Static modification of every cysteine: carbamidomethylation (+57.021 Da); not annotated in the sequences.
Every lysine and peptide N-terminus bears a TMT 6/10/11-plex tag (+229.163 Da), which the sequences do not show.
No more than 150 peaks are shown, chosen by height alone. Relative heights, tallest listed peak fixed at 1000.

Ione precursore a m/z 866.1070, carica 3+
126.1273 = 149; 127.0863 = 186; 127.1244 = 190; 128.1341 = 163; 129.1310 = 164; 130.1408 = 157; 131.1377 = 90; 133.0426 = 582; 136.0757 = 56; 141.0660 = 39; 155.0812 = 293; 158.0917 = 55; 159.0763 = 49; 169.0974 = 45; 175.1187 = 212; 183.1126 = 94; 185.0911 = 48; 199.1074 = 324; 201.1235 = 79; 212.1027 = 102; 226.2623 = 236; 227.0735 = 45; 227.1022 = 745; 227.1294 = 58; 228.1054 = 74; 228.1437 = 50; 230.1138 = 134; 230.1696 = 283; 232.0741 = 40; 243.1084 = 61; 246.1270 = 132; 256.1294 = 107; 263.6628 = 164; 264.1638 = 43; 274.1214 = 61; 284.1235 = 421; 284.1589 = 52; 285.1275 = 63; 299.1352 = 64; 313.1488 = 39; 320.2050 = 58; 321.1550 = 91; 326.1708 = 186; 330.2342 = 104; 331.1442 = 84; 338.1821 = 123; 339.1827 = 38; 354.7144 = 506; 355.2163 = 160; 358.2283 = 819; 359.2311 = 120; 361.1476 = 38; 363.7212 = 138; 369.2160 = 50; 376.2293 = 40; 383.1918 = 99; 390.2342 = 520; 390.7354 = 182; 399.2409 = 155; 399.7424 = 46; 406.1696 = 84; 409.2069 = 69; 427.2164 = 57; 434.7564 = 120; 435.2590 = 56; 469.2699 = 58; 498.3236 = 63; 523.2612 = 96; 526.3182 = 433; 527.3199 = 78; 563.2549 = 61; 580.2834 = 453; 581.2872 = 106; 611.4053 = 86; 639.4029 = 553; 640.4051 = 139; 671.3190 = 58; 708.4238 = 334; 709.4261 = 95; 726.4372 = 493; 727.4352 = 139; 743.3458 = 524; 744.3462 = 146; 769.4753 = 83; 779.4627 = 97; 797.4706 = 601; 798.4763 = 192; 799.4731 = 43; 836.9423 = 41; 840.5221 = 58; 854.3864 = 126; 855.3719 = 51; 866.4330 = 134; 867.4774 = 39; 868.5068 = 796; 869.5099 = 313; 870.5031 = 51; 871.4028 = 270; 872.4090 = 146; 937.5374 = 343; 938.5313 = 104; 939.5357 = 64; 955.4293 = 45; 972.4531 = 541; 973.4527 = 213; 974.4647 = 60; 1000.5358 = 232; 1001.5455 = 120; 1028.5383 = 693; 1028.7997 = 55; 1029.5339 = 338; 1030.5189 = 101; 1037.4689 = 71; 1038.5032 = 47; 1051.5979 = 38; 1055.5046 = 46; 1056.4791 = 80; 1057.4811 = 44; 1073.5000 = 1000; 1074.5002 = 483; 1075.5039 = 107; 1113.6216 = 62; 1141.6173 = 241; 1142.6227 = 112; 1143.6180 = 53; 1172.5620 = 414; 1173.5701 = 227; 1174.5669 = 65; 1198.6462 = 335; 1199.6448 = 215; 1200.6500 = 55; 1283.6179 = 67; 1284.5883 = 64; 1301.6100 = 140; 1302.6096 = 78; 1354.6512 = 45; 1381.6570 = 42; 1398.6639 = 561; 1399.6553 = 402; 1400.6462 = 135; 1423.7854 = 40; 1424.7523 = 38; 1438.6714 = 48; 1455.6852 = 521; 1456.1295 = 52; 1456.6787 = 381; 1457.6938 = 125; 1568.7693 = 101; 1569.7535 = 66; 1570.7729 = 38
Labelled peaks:
1073.50 y9
358.23 b1
868.51 b7
227.10 internal PE
1028.54 b8
797.47 b6
133.04 imm C(cam)
1398.66 y12
639.40 b4
972.45 y8
743.35 y6
1455.69 y13
726.44 b5
1074.50 y9 M+1
580.28 y5
526.32 b3
284.12 internal GPE
1172.56 y10
1399.66 y12 M+1
1456.68 y13 M+1
1029.53 b8 M+1
1198.65 b10
708.42 b5-H2O
199.11 internal PE-CO
869.51 b7 M+1
155.08 internal GP
230.17 intact tag
871.40 y7
1141.62 b9
1173.57 y10 M+1
1199.64 b10 M+1
973.45 y8 M+1
175.12 y1
798.48 b6 M+1
127.12 reporter ion
127.09 internal GP-CO
326.17 internal PEV
129.13 reporter ion
128.13 reporter ion
130.14 reporter ion
126.13 reporter ion
744.35 y6 M+1
872.41 y7 M+1
1301.61 y11
727.44 b5 M+1
640.41 b4 M+1
230.11 internal TQ
246.13 internal CL-CO
854.39 y7-NH3
1457.69 y13 M+2
338.18 y2
359.23 b1 M+1
1142.62 b9 M+1
1075.50 y9 M+2
581.29 y5 M+1
330.23 a1
212.10 internal TQ-H2O
1568.77 y14
383.19 internal GPEV
779.46 b6-H2O
523.26 y4
709.43 b5-H2O M+1
183.11 internal LS-H2O
321.16 y2-NH3
131.14 reporter ion
611.41 a4
406.17 internal QYGG
331.14 internal CLG
769.48 a6
1056.48 y9-NH3
201.12 internal LS
527.32 b3 M+1
1302.61 y11 M+1
228.11 internal PE M+1
1174.57 y10 M+2
1284.59 y11-NH3
498.32 a3
285.13 internal GPE M+1
1113.62 a9
563.25 y5-NH3
274.12 internal CL
243.11 internal GGQ
974.46 y8 M+2
427.22 internal PEVT
136.08 imm Y
158.09 y1-NH3
1200.65 b10 M+2
1143.62 b9 M+2
369.22 internal PALS
159.08 internal SA
169.10 internal PA
955.43 y8-NH3
1057.48 y9-NH3 M+1
799.47 b6 M+2
232.07 internal AC
141.07 internal SA-H2O
339.18 y2 M+1
Candidates:
  QPALSAACLGPEVTTQYGGQYR	0.99
Mods: only the fixed ones | Precursor mass error: +1.4 ppm | Share of listed intensity explained: 80% | Cleavages seen: 19 of 21 | Protein: Acylamino-acid-releasing enzyme (APEH, P13798)

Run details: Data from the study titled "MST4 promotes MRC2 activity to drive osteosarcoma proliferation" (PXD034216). Sample species: Homo sapiens. Sample details: strain: SaOS-2; material: osteosarcoma cells; tmt mix: MST4 overexpression and empty vector control, three replicates each. Digested with trypsin. Setup: Orbitrap Fusion, HCD.